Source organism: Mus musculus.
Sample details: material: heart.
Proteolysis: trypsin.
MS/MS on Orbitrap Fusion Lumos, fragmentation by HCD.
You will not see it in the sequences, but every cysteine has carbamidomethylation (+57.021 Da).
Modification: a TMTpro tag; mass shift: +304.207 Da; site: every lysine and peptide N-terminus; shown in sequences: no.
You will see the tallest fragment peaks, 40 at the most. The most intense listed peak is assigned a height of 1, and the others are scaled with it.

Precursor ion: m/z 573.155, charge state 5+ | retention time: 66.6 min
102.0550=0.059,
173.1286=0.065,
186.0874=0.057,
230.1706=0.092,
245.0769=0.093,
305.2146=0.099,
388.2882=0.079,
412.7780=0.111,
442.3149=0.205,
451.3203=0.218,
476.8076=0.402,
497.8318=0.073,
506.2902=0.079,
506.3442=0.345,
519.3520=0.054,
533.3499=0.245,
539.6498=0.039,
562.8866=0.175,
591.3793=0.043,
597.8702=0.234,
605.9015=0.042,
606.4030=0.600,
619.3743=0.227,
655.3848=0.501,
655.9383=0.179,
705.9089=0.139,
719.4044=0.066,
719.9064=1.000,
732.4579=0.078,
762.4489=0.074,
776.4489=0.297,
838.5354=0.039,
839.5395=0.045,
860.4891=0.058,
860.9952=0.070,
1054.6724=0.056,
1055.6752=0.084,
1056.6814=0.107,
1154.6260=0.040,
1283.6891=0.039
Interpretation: SKQLEDELVSLQKK
How sure: 99%
Other contenders: none close
Calculated mass: 2860.7380 Da; Bond coverage: 12 of 13; Source protein: Tropomyosin alpha-1 chain (Tpm1, P58771); Neutral mass: 2860.739 Da
Peaks accounted for: 102.0550 (imm E), 245.0769 (int(ED)), 305.2146 (tag ion), 412.7780 (b_2^2), 442.3149 (y_2^2), 451.3203 (y_1), 476.8076 (b_3^2), 497.8318 (y_3-NH3^2), 506.3442 (y_3^2), 533.3499 (b_4^2), 562.8866 (y_4^2), 597.8702 (b_5^2), 606.4030 (y_5^2), 655.3848 (b_6^2), 655.9383 (y_6^2), 719.9064 (b_7^2), 776.4489 (b_8^2), 860.4891 (b_10-H2O^2), 860.9952 (b_10-H2O^2 M+1)